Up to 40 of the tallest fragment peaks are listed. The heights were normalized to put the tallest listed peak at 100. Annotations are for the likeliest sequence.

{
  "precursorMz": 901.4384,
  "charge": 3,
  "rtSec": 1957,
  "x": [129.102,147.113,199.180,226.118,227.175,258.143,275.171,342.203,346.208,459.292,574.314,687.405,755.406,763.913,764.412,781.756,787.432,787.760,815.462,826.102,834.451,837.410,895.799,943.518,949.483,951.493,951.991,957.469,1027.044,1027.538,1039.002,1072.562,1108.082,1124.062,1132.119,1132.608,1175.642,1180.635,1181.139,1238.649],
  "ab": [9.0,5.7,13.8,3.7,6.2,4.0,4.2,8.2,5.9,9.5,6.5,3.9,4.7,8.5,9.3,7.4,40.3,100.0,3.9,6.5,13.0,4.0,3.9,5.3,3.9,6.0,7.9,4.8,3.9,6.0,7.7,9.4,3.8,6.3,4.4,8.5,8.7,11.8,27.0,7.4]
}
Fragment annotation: 1039.00 y18++, 1124.06 y20++, 957.47 y17++
Candidate: ETGPAGLYLQGMGVDRKDFNSFGSR (weak)
Observed mass: 2701.293 Da
Likely co-fragmented peptide: LLDPPLHEFLPQTKEQQLDLAQK [z=3] - 147.11 y1, 227.18 b2, 275.17 y2, 342.20 b3, 346.21 y3, 459.29 y4, 687.41 y6, 815.46 y7, 943.52 y8, 1072.56 y9, 1175.64 b10

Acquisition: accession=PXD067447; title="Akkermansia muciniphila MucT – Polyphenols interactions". Sample organism: Akkermansia muciniphila ATCC BAA-835. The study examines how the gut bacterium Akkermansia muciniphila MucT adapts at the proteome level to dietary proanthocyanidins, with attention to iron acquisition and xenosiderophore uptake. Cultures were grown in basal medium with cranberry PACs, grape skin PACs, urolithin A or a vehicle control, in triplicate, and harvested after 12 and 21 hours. The sample: strain: MucT (ATCC BAA-835); material: cells; medium: basal medium; treatment: vehicle control; time: 21 h. Digested with trypsin. Mass spectrometer: Orbitrap Exploris 480. Fragmentation method: HCD.